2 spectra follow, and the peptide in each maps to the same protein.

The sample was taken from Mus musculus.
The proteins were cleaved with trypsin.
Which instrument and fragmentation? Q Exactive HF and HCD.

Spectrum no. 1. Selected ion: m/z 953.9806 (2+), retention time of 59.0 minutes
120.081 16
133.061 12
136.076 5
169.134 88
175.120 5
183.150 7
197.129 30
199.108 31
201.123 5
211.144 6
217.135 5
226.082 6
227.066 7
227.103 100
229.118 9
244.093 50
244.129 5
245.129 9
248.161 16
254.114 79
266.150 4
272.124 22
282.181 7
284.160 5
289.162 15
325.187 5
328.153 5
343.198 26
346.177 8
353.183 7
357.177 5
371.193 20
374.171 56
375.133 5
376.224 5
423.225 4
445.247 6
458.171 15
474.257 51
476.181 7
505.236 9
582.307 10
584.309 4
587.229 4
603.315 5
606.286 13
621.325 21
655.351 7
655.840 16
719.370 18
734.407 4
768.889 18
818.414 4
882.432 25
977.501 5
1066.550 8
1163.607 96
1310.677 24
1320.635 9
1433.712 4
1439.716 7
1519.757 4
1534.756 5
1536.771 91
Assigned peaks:
mz,ion
120.081,imm F
136.076,imm Y
169.134,internal-PV-CO
175.120,y1
183.150,internal-PL-CO
197.129,internal-PV
199.108,internal-PE-CO
211.144,internal-PL
217.135,internal-FP-CO
226.082,internal-EN-H2O
227.103,internal-PE
244.093,internal-EN
244.129,a3
245.129,internal-FP
254.114,b3-H2O
266.150,internal-SPV-H2O
272.124,b3
282.181,internal-PLA
284.160,internal-SPV
289.162,y2
343.198,a4
353.183,b4-H2O
371.193,b4
374.171,internal-PEF
423.225,internal-PVPE
445.247,internal-PLAY
505.236,y4
582.307,y10++
584.309,internal-PEFPL
606.286,y5
655.840,y11++
719.370,y6
768.889,y13++
882.432,y7
1066.550,y9
1163.607,y10
1310.677,y11
1439.716,y12
1519.757,y13-NH3
1536.771,y13
Interpretation: SSPVPEFPLAYLTSENR
Reliability: confident, 99%

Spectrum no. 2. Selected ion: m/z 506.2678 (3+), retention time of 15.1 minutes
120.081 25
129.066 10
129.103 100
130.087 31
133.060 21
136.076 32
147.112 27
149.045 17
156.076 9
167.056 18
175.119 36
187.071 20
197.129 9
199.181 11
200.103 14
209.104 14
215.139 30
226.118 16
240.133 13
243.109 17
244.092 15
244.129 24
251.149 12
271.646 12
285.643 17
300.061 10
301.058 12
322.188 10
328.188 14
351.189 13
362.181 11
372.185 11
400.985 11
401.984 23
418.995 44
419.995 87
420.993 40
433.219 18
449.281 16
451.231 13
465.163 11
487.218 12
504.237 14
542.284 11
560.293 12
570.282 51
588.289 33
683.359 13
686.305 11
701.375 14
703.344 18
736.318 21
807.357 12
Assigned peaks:
mz,ion
133.060,y1
215.139,a2
226.118,b4++
243.109,y2-H2O
244.092,y2-NH3
285.643,b5-H2O++
322.188,internal-LHA
351.189,b6++
362.181,b3-H2O
372.185,y3-NH3
433.219,b4-H2O
451.231,b4
487.218,y4-NH3
504.237,y4
560.293,y10-H2O++
570.282,b5-H2O
588.289,b5
683.359,b6-H2O
686.305,y6-NH3
701.375,b6
703.344,y6
Interpretation: ELHAHLLAQDKQN
Reliability: confident, 99%

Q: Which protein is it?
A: Carnitine O-palmitoyltransferase 2, mitochondrial (Cpt2, P52825).

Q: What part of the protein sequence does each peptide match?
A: ELHAHLLAQDKQN (94-106), SSPVPEFPLAYLTSENR (280-296).

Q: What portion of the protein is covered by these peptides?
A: 30 of 658 residues; coverage 5%.